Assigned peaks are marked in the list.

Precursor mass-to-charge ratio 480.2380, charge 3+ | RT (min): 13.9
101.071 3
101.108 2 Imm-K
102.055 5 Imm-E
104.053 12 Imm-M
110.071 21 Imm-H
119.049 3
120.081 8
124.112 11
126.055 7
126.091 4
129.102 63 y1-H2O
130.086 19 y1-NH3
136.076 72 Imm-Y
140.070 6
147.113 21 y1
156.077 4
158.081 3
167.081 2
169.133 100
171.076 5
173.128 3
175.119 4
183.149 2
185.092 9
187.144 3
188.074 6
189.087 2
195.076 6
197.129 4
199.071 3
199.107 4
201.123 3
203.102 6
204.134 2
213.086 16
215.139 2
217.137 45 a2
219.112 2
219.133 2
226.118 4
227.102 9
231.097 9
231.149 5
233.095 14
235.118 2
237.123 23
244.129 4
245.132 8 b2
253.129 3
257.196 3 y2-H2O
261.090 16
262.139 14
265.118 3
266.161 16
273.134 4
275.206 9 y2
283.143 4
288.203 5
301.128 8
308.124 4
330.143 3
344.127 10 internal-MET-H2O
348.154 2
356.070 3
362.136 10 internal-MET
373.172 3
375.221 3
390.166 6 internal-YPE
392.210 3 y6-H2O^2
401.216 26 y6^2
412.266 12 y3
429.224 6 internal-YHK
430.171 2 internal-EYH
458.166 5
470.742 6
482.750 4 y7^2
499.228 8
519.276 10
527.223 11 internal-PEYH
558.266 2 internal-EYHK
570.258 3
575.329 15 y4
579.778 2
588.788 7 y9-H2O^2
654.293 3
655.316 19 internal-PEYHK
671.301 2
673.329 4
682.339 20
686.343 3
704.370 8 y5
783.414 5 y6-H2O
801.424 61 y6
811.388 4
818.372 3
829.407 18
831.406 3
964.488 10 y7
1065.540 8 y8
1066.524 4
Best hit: LMETYPEYHKK
P(correct): 0.99
Not ruled out: none
Calculated monoisotopic mass: 1437.6962 Da; Bonds covered: 9 of 10; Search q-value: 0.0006; Protein: Larval serum protein 2 (Lsp2, Q24388); Organism: Drosophila melanogaster; Measured neutral mass: 1437.692 Da; Residues whose order the peaks leave open: L1-M2

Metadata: Material from Drosophila melanogaster was analysed. Protease used: trypsin. Data were collected with HCD fragmentation on Q Exactive.